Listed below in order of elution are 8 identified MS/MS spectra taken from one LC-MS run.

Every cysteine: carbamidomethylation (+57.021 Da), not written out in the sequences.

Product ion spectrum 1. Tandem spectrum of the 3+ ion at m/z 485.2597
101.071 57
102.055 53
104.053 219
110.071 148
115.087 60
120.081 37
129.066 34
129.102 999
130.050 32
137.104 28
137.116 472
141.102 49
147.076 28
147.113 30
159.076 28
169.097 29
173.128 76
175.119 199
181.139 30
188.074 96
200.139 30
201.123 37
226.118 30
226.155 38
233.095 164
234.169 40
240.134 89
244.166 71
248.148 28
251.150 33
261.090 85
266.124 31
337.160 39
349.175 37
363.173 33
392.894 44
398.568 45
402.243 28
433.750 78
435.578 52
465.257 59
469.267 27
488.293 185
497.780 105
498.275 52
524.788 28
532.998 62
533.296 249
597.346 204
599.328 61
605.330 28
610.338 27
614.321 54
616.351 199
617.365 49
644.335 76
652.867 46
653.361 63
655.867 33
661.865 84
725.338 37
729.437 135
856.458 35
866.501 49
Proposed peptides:
  MEKAGAHLQGGAKR	0.99
Molecular formula: C60H104N22O18S
Share of listed intensity explained: 47%
Species: Homo sapiens
Identified fragments:
101.071 57 Q immonium
102.055 53 E immonium
104.053 219 M immonium
110.071 148 H immonium
115.087 60 ?
120.081 37 ?
129.066 34 internal AG
129.102 999 ?
130.050 32 ?
137.104 28 ?
137.116 472 ?
141.102 49 ?
147.076 28 ?
147.113 30 ?
159.076 28 ?
169.097 29 ?
173.128 76 ?
175.119 199 y1
181.139 30 ?
188.074 96 ?
200.139 30 internal KA
201.123 37 ?
226.118 30 ?
226.155 38 ?
233.095 164 a2
234.169 40 ?
240.134 89 ?
244.166 71 ?
248.148 28 ?
251.150 33 internal HL
261.090 85 b2
266.124 31 internal GAH
337.160 39 internal AGAH
349.175 37 ?
363.173 33 b7 2+
392.894 44 ?
398.568 45 y12 3+
402.243 28 ?
433.750 78 y8 2+
435.578 52 ?
465.257 59 ?
469.267 27 y9 2+
488.293 185 y5
497.780 105 y10 2+
498.275 52 ?
524.788 28 y11-NH3 2+
532.998 62 ?
533.296 249 y11 2+
597.346 204 y12 2+
599.328 61 y6-NH3
605.330 28 ?
610.338 27 ?
614.321 54 ?
616.351 199 y6
617.365 49 ?
644.335 76 ?
652.867 46 y13-H2O 2+
653.361 63 ?
655.867 33 ?
661.865 84 y13 2+
725.338 37 b7
729.437 135 y7
856.458 35 ?
866.501 49 y8

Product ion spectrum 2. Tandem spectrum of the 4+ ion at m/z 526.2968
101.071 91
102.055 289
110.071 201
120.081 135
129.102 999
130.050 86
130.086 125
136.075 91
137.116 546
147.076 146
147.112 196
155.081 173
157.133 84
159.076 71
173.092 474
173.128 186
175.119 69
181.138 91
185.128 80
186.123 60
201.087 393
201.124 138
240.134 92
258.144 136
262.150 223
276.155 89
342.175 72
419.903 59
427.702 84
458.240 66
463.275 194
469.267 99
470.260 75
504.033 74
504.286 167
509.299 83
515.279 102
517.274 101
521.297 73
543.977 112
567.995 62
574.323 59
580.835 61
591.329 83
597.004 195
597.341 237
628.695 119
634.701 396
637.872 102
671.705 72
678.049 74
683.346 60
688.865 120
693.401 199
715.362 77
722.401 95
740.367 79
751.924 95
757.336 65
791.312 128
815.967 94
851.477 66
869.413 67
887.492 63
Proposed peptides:
  AELSAKDLKEKKEKVEEK	0.99
Molecular formula: C91H160N24O32
Share of listed intensity explained: 48%
Species: Homo sapiens
Identified fragments:
101.071 91 ?
102.055 289 E immonium
110.071 201 ?
120.081 135 ?
129.102 999 y1-H2O
130.050 86 ?
130.086 125 y1-NH3
136.075 91 ?
137.116 546 ?
147.076 146 ?
147.112 196 y1
155.081 173 ?
157.133 84 ?
159.076 71 ?
173.092 474 a2
173.128 186 ?
175.119 69 ?
181.138 91 ?
185.128 80 ?
186.123 60 ?
201.087 393 b2
201.124 138 ?
240.134 92 ?
258.144 136 y2-H2O
262.150 223 ?
276.155 89 y2
342.175 72 ?
419.903 59 ?
427.702 84 ?
458.240 66 ?
463.275 194 y11 3+
469.267 99 ?
470.260 75 b9-NH3 2+
504.033 74 ?
504.286 167 ?
509.299 83 y8 2+
515.279 102 internal EKKE
517.274 101 ?
521.297 73 ?
543.977 112 ?
567.995 62 y14 3+
574.323 59 ?
580.835 61 ?
591.329 83 ?
597.004 195 y15 3+
597.341 237 y15 3+ isotope
628.695 119 ?
634.701 396 y16 3+
637.872 102 y10 2+
671.705 72 ?
678.049 74 ?
683.346 60 ?
688.865 120 ?
693.401 199 ?
715.362 77 b7
722.401 95 ?
740.367 79 ?
751.924 95 y12 2+
757.336 65 ?
791.312 128 ?
815.967 94 y13 2+
851.477 66 ?
869.413 67 ?
887.492 63 ?

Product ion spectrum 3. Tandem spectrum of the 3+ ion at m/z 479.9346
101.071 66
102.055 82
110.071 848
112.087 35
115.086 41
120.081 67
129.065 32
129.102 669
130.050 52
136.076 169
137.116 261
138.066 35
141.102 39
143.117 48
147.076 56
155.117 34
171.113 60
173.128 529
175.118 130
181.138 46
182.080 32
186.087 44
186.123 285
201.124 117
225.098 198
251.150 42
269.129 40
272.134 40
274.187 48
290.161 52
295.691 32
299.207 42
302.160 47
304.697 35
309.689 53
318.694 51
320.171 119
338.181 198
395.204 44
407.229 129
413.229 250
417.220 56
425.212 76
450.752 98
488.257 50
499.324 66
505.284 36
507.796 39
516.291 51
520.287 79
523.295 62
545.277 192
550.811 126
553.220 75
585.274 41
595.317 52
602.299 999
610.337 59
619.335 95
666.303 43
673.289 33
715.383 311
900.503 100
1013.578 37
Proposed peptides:
  SLHSIGKIGGAQNR	0.99
Molecular formula: C60H104N22O19
Share of listed intensity explained: 69%
Species: Homo sapiens
Identified fragments:
101.071 66 Q immonium
102.055 82 ?
110.071 848 H immonium
112.087 35 R-NH3 immonium
115.086 41 ?
120.081 67 ?
129.065 32 internal GA
129.102 669 ?
130.050 52 ?
136.076 169 ?
137.116 261 ?
138.066 35 ?
141.102 39 ?
143.117 48 internal IG-CO
147.076 56 ?
155.117 34 ?
171.113 60 internal IG
173.128 529 a2
175.118 130 y1
181.138 46 ?
182.080 32 ?
186.087 44 internal GGA
186.123 285 internal GK
201.124 117 b2
225.098 198 internal HS
251.150 42 internal LH
269.129 40 ?
272.134 40 y2-NH3
274.187 48 ?
290.161 52 ?
295.691 32 ?
299.207 42 internal IGK
302.160 47 ?
304.697 35 ?
309.689 53 ?
318.694 51 ?
320.171 119 b3-H2O
338.181 198 b3
395.204 44 internal HSIG
407.229 129 ?
413.229 250 y12 3+
417.220 56 y3
425.212 76 b4
450.752 98 y9 2+
488.257 50 y4
499.324 66 ?
505.284 36 ?
507.796 39 ?
516.291 51 ?
520.287 79 b5-H2O
523.295 62 ?
545.277 192 y5
550.811 126 y11 2+
553.220 75 ?
585.274 41 y6-NH3
595.317 52 b6
602.299 999 y6
610.337 59 y12-H2O 2+
619.335 95 y12 2+
666.303 43 ?
673.289 33 ?
715.383 311 y7
900.503 100 y9
1013.578 37 y10

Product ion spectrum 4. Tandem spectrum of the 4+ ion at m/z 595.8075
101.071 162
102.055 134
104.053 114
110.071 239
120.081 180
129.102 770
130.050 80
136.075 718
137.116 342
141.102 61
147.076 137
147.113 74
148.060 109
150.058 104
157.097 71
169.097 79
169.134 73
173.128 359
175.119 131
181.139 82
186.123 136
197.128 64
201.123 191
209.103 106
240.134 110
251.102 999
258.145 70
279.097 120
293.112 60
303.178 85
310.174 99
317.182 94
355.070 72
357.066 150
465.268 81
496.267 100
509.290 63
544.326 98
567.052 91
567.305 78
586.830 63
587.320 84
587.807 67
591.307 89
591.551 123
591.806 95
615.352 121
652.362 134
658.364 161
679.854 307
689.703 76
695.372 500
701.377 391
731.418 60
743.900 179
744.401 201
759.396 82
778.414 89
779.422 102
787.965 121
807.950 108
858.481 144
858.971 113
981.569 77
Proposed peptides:
  DYEEKTKKAERELSEQIQR	0.99
Molecular formula: C100H166N30O37
Share of listed intensity explained: 45%
Species: Homo sapiens
Identified fragments:
101.071 162 Q immonium
102.055 134 E immonium
104.053 114 ?
110.071 239 ?
120.081 180 ?
129.102 770 ?
130.050 80 ?
136.075 718 Y immonium
137.116 342 ?
141.102 61 ?
147.076 137 ?
147.113 74 ?
148.060 109 ?
150.058 104 ?
157.097 71 ?
169.097 79 ?
169.134 73 ?
173.128 359 ?
175.119 131 y1
181.139 82 ?
186.123 136 ?
197.128 64 ?
201.123 191 ?
209.103 106 ?
240.134 110 ?
251.102 999 a2
258.145 70 ?
279.097 120 b2
293.112 60 ?
303.178 85 y2
310.174 99 ?
317.182 94 ?
355.070 72 ?
357.066 150 ?
465.268 81 ?
496.267 100 y12 3+
509.290 63 ?
544.326 98 y4
567.052 91 y18 4+
567.305 78 y18 4+ isotope
586.830 63 ?
587.320 84 ?
587.807 67 ?
591.307 89 precursor-H2O 4+
591.551 123 precursor-NH3 4+
591.806 95 precursor-NH3 4+ isotope
615.352 121 y15 3+
652.362 134 ?
658.364 161 y16 3+
679.854 307 y11 2+
689.703 76 ?
695.372 500 ?
701.377 391 y17 3+
731.418 60 ?
743.900 179 y12 2+
744.401 201 y12 2+ isotope
759.396 82 ?
778.414 89 ?
779.422 102 ?
787.965 121 ?
807.950 108 y13 2+
858.481 144 y14 2+
858.971 113 ?
981.569 77 ?

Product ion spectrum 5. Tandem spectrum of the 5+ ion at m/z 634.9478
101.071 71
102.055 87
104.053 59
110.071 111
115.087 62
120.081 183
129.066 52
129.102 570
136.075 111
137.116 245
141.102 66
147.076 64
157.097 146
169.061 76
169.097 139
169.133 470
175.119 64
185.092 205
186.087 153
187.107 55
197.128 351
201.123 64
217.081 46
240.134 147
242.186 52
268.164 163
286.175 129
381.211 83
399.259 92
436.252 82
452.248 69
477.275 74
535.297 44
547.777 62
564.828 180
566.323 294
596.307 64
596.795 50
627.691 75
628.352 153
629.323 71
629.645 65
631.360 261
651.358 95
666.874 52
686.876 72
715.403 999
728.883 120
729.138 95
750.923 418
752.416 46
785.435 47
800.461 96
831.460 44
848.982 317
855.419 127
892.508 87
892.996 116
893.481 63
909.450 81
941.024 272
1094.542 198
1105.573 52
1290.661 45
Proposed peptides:
  GQSEEKPVPAAPVPSPVAPAPVPSRRNPPGGK	0.90
Molecular formula: C140H228N42O42
Share of listed intensity explained: 72%
Species: Homo sapiens
Identified fragments:
101.071 71 Q immonium
102.055 87 E immonium
104.053 59 ?
110.071 111 ?
115.087 62 ?
120.081 183 ?
129.066 52 ?
129.102 570 y1-H2O
136.075 111 ?
137.116 245 ?
141.102 66 internal PA-CO
147.076 64 ?
157.097 146 internal PS-CO
169.061 76 b2-NH3
169.097 139 internal PA
169.133 470 internal PV-CO
175.119 64 ?
185.092 205 internal PS
186.087 153 b2
187.107 55 y2-NH3
197.128 351 internal PV
201.123 64 ?
217.081 46 internal SE
240.134 147 internal PAA
242.186 52 ?
268.164 163 internal VPA
286.175 129 ?
381.211 83 internal PVPS
399.259 92 ?
436.252 82 internal PVPAA
452.248 69 internal PSPVA
477.275 74 y14 3+
535.297 44 ?
547.777 62 b11 2+
564.828 180 ?
566.323 294 y17 3+
596.307 64 b12 2+
596.795 50 ?
627.691 75 y19 3+
628.352 153 ?
629.323 71 ?
629.645 65 ?
631.360 261 y12 2+
651.358 95 ?
666.874 52 y13 2+
686.876 72 ?
715.403 999 y14 2+
728.883 120 b15-H2O 2+
729.138 95 ?
750.923 418 y15 2+
752.416 46 ?
785.435 47 ?
800.461 96 y16 2+
831.460 44 ?
848.982 317 y17 2+
855.419 127 b8
892.508 87 y18 2+
892.996 116 ?
893.481 63 ?
909.450 81 ?
941.024 272 y19 2+
1094.542 198 b11
1105.573 52 ?
1290.661 45 b13

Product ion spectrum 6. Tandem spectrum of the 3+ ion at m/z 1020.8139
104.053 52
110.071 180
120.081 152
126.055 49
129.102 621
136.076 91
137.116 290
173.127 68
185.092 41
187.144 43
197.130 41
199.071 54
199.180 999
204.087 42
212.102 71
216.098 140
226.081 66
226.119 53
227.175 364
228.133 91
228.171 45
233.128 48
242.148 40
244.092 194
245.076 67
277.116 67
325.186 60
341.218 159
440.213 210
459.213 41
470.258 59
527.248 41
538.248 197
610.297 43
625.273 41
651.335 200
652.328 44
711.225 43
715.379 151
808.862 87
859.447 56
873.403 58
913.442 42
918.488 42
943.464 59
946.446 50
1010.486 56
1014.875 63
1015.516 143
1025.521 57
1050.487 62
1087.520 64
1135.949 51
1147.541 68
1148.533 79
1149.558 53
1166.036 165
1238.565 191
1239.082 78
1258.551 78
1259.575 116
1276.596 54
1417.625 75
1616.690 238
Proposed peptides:
  ILNEDGSPNLDFKPEDQPHFDIKDEF isolated at M+1	0.85
Molecular formula: C137H199N33O47
Share of listed intensity explained: 52%
Species: Homo sapiens
Identified fragments:
104.053 52 ?
110.071 180 H immonium
120.081 152 F immonium
126.055 49 ?
129.102 621 ?
136.076 91 ?
137.116 290 ?
173.127 68 ?
185.092 41 internal SP
187.144 43 ?
197.130 41 ?
199.071 54 ?
199.180 999 a2
204.087 42 ?
212.102 71 internal PN
216.098 140 internal NE-CO
226.081 66 internal NE-H2O
226.119 53 internal QP
227.175 364 b2
228.133 91 internal LN
228.171 45 ?
233.128 48 ?
242.148 40 ?
244.092 194 internal NE
245.076 67 internal ED
277.116 67 y2-H2O
325.186 60 internal PNL
341.218 159 b3
440.213 210 internal PNLD
459.213 41 ?
470.258 59 b4
527.248 41 ?
538.248 197 y4
610.297 43 internal PHFDI
625.273 41 ?
651.335 200 y5
652.328 44 ?
711.225 43 ?
715.379 151 internal PNLDFK
808.862 87 y13 2+
859.447 56 ?
873.403 58 ?
913.442 42 ?
918.488 42 ?
943.464 59 ?
946.446 50 y15 2+
1010.486 56 ?
1014.875 63 ?
1015.516 143 ?
1025.521 57 ?
1050.487 62 y8
1087.520 64 ?
1135.949 51 ?
1147.541 68 y9
1148.533 79 ?
1149.558 53 ?
1166.036 165 ?
1238.565 191 ?
1239.082 78 ?
1258.551 78 ?
1259.575 116 ?
1276.596 54 ?
1417.625 75 ?
1616.690 238 ?

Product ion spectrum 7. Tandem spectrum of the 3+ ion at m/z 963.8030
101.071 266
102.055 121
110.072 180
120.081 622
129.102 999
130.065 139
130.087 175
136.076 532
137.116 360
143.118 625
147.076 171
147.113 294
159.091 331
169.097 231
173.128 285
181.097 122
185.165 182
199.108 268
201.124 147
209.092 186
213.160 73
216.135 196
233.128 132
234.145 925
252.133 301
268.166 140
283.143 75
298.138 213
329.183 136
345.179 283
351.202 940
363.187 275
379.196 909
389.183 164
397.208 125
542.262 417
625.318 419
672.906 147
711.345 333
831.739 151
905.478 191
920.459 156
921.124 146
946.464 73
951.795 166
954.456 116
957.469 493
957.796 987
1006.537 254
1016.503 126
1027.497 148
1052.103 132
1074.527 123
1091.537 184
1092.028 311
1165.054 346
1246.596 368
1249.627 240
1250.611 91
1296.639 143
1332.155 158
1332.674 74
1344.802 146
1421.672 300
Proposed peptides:
  EPAVYFKEQFLDGDGWTSRWIESK isolated at M+1	0.90
Molecular formula: C134H190N32O40
Share of listed intensity explained: 68%
Species: Homo sapiens
Identified fragments:
101.071 266 Q immonium
102.055 121 a1
110.072 180 ?
120.081 622 F immonium
129.102 999 y1-H2O
130.065 139 ?
130.087 175 y1-NH3
136.076 532 Y immonium
137.116 360 ?
143.118 625 ?
147.076 171 ?
147.113 294 y1
159.091 331 W immonium
169.097 231 internal PA
173.128 285 ?
181.097 122 ?
185.165 182 ?
199.108 268 a2
201.124 147 ?
209.092 186 b2-H2O
213.160 73 ?
216.135 196 y2-H2O
233.128 132 ?
234.145 925 y2
252.133 301 ?
268.166 140 internal PAV
283.143 75 ?
298.138 213 b3
329.183 136 ?
345.179 283 y3-H2O
351.202 940 ?
363.187 275 y3
379.196 909 b4-H2O
389.183 164 ?
397.208 125 b4
542.262 417 b5-H2O
625.318 419 y10 2+
672.906 147 ?
711.345 333 y12 2+
831.739 151 ?
905.478 191 y7
920.459 156 y23 3+
921.124 146 ?
946.464 73 b8-H2O
951.795 166 ?
954.456 116 y16-NH3 2+
957.469 493 precursor-H2O 3+
957.796 987 precursor-NH3 3+
1006.537 254 y8
1016.503 126 ?
1027.497 148 y17 2+
1052.103 132 ?
1074.527 123 b9-H2O
1091.537 184 y18 2+
1092.028 311 ?
1165.054 346 y19 2+
1246.596 368 y20 2+
1249.627 240 y10
1250.611 91 ?
1296.639 143 ?
1332.155 158 ?
1332.674 74 ?
1344.802 146 ?
1421.672 300 y12

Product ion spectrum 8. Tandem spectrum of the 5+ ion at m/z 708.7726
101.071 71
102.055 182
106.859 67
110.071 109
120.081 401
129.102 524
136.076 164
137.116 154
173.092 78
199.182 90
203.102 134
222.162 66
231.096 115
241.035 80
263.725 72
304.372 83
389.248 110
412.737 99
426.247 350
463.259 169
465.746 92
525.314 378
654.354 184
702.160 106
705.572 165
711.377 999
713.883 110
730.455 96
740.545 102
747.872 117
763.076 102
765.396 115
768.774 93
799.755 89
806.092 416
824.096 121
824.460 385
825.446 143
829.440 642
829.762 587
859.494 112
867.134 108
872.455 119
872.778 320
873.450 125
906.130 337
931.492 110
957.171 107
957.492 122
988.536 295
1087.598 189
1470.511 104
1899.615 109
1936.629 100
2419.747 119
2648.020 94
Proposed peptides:
  RTPAVEGLTEAEEEELRAELTKVEEEIVTLR	0.90
Molecular formula: C151H255N41O56
Share of listed intensity explained: 46%
Species: Homo sapiens
Identified fragments:
101.071 71 ?
102.055 182 E immonium
106.859 67 ?
110.071 109 ?
120.081 401 ?
129.102 524 ?
136.076 164 ?
137.116 154 ?
173.092 78 ?
199.182 90 ?
203.102 134 internal TE-CO
222.162 66 ?
231.096 115 internal TE
241.035 80 ?
263.725 72 ?
304.372 83 ?
389.248 110 y3
412.737 99 b8 2+
426.247 350 b4
463.259 169 b9 2+
465.746 92 ?
525.314 378 b5
654.354 184 b6
702.160 106 ?
705.572 165 ?
711.377 999 b7
713.883 110 ?
730.455 96 y6
740.545 102 ?
747.872 117 ?
763.076 102 ?
765.396 115 ?
768.774 93 ?
799.755 89 ?
806.092 416 ?
824.096 121 ?
824.460 385 b8
825.446 143 ?
829.440 642 y21 3+
829.762 587 ?
859.494 112 y7
867.134 108 ?
872.455 119 y22 3+
872.778 320 ?
873.450 125 ?
906.130 337 y23 3+
931.492 110 ?
957.171 107 ?
957.492 122 ?
988.536 295 y8
1087.598 189 y9
1470.511 104 ?
1899.615 109 ?
1936.629 100 ?
2419.747 119 ?
2648.020 94 ?

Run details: The specimen is from Homo sapiens. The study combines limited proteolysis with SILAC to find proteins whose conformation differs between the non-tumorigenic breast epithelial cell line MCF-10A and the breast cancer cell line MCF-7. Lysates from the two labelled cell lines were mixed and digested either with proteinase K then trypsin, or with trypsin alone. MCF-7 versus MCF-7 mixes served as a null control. Conditions of this sample: material: cell lysate; method: SILAC, Q Exactive; silac pair: MCF-10A vs MCF-7. For these spectra the fragmentation method was HCD.